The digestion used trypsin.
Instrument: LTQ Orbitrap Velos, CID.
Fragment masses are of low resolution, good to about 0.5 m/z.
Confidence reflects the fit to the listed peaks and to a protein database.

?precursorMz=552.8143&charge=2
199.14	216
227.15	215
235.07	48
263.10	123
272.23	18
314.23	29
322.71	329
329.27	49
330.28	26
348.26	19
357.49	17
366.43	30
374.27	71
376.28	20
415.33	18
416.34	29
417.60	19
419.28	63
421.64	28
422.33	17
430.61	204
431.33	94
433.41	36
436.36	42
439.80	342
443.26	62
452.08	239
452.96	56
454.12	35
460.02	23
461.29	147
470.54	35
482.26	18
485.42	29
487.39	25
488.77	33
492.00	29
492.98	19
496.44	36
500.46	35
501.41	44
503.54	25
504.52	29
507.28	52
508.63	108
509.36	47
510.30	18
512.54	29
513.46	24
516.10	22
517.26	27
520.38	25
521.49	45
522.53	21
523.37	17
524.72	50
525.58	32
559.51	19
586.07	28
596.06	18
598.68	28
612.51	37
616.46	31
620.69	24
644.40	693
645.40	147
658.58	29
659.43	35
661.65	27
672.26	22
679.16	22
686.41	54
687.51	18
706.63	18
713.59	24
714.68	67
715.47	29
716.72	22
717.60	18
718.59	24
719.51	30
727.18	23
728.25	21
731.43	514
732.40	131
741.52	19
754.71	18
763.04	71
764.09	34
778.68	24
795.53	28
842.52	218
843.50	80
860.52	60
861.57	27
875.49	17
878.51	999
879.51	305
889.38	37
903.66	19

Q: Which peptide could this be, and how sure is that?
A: LIFSPQRPF
How sure: 99%

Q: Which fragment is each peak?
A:
* 199.14 = a2
* 227.15 = b2
* 263.10 = y2
* 322.71 = y5^2
* 374.27 = b3
* 419.28 = y3
* 439.80 = y7^2
* 443.26 = b4-H2O
* 461.29 = b4
* 644.40 = y5
* 645.40 = y5 isotope
* 686.41 = b6
* 687.51 = b6 isotope
* 731.43 = y6
* 732.40 = y6 isotope
* 842.52 = b7
* 843.50 = b7 isotope
* 860.52 = y7-H2O
* 861.57 = y7-H2O isotope
* 878.51 = y7
* 879.51 = y7 isotope

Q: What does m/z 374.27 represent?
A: The ion observed at m/z 374.27 is b3. It represents the first 3 residues (LIF), charge 1+.

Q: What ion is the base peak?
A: m/z: 878.51 | Ion: y7 | Description: the last 7 residues (FSPQRPF), charge 1+

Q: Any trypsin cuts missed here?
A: No missed cleavages.

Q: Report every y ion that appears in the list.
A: y2, y3, y5, y6 and y7.